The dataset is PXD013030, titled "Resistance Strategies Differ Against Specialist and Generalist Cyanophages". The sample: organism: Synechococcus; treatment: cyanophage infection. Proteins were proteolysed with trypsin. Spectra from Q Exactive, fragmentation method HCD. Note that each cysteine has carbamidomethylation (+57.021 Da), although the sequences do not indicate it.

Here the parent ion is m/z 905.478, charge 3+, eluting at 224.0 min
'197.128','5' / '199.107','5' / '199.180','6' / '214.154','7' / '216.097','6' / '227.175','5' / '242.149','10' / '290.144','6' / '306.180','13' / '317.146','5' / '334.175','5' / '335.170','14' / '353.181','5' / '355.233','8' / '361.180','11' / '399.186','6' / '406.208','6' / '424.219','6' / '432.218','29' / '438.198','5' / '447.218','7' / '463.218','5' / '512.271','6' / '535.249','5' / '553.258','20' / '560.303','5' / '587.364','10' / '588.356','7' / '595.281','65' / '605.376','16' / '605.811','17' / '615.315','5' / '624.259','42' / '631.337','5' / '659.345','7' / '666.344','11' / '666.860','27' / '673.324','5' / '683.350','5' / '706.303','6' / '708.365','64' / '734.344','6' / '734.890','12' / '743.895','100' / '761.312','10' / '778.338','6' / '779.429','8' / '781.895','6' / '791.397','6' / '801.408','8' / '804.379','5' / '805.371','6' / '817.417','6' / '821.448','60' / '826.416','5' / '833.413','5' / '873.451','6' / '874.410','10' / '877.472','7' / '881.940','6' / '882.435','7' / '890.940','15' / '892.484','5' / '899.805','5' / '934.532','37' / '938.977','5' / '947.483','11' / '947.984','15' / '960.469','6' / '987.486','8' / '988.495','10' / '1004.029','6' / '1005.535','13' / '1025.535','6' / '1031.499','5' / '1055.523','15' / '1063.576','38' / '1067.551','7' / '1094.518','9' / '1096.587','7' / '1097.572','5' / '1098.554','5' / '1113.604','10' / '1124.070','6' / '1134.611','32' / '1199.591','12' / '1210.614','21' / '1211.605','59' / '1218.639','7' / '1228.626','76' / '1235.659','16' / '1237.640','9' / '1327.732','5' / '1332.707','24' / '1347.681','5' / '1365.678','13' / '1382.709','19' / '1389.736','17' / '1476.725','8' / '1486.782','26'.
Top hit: QLLLHPPQDADPGPTAELLLYAADR (secure, 99%)
PTMs: none; Chemical formula: C122H192N32O38; Monoisotopic mass: 2713.4075 Da; Bonds covered: 17 of 24; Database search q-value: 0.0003; Neutral mass: 2713.412 Da; Stretches of unproven order: Q1-L2, L4-H5, P6-A10, D24-R25
Peaks accounted for: [(290.14, "y2 +DR"), (361.18, "y3 +A"), (432.22, "y4 +A"), (595.28, "y5 +Y"), (708.37, "y6 +L"), (821.45, "y7 +L"), (934.53, "y8 +L"), (1063.58, "y9 +E"), (1134.61, "y10 +A"), (1235.66, "y11 +T"), (1332.71, "y12 +P"), (666.86, "y12^2"), (1389.74, "y13 +G"), (1486.78, "y14 +P"), (743.90, "y14^2"), (801.41, "y15^2 +D"), (1055.52, "y20^2"), (242.15, "b2 +QL"), (355.23, "b3 +L"), (605.38, "b5 +LH"), (1113.60, "b10"), (1228.63, "b11 +D"), (1382.71, "b13 +PG"), (826.42, "b16^2 +PTA"), (890.94, "b17^2 +E"), (947.48, "b18^2 +L"), (1004.03, "b19^2 +L"), (1218.64, "y11-17"), (734.89, "y14-18^2"), (587.36, "b5-18"), (1025.54, "b9-17"), (1096.59, "b10-17"), (1210.61, "b11-18"), (1211.61, "b11-17"), (605.81, "b11-18^2"), (1365.68, "b13-17"), (781.90, "b15-18^2"), (817.42, "b16-18^2"), (881.94, "b17-18^2"), (882.44, "b17-17^2"), (938.98, "b18-17^2"), (214.15, "a2"), (899.81, "precursor-17^3"), (199.11, "int(PT)"), (199.18, "int(LL-28)"), (227.18, "int(LL)"), (353.18, "int(PGPT)"), (399.19, "int(PTAE)"), (424.22, "int(PGPTA)"), (438.20, "int(PPQD)"), (512.27, "int(PTAEL)"), (553.26, "int(PGPTAE)"), (624.26, "int(PPQDAD)"), (947.98, "b18^2 M+1")]